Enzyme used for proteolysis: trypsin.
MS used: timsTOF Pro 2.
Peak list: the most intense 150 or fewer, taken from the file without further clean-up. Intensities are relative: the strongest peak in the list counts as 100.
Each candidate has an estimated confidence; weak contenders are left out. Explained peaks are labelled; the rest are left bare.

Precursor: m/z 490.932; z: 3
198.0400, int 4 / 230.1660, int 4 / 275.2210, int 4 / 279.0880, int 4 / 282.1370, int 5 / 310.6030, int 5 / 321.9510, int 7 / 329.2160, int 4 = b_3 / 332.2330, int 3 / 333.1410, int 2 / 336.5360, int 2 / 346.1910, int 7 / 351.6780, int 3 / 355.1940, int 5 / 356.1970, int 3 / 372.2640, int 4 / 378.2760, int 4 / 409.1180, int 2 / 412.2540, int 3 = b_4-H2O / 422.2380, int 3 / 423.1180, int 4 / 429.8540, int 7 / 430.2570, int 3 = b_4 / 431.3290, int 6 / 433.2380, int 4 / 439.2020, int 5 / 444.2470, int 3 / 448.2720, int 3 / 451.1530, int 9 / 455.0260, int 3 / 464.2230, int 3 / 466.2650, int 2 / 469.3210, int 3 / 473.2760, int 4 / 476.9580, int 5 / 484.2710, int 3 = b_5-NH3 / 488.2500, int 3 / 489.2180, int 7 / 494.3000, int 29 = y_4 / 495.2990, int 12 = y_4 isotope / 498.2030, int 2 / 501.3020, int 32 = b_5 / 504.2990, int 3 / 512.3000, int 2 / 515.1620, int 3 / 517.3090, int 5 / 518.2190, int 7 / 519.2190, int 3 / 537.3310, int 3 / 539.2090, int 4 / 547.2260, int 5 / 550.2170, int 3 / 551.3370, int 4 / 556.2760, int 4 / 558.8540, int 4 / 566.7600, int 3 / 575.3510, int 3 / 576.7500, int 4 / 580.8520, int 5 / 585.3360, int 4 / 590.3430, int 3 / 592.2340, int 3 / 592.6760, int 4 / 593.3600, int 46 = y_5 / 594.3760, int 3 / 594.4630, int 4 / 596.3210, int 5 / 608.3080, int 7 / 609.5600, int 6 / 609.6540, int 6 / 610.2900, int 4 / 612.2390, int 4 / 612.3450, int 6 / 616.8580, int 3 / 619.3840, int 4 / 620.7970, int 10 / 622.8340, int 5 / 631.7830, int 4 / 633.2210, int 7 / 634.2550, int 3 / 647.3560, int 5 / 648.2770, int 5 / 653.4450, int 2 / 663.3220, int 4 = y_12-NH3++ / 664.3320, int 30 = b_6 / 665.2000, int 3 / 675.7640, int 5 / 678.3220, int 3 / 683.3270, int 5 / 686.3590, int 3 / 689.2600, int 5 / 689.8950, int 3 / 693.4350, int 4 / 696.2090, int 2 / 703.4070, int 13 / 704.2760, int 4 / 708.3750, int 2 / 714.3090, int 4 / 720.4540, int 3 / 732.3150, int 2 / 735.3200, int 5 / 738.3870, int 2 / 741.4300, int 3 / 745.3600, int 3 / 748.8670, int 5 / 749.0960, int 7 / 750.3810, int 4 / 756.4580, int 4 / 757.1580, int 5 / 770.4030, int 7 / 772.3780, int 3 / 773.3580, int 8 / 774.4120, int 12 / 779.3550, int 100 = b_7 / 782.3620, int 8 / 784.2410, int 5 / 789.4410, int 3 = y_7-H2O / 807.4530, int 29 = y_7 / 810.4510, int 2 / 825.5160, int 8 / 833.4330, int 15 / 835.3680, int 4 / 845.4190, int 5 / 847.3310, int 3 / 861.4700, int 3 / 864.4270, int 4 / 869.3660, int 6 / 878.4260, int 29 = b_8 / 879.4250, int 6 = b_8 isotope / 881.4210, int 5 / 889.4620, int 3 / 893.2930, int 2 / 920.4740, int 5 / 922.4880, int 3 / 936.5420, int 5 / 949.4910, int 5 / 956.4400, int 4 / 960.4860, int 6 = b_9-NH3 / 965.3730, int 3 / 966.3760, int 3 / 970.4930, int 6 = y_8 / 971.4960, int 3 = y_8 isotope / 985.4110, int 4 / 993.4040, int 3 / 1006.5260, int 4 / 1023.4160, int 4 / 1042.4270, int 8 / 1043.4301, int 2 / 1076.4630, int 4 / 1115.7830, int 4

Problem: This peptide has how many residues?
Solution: The peptide is 13 residues long.

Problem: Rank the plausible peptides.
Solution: {"KTVTAM[Dioxidation]DVVYALK": "highly likely, 90%"}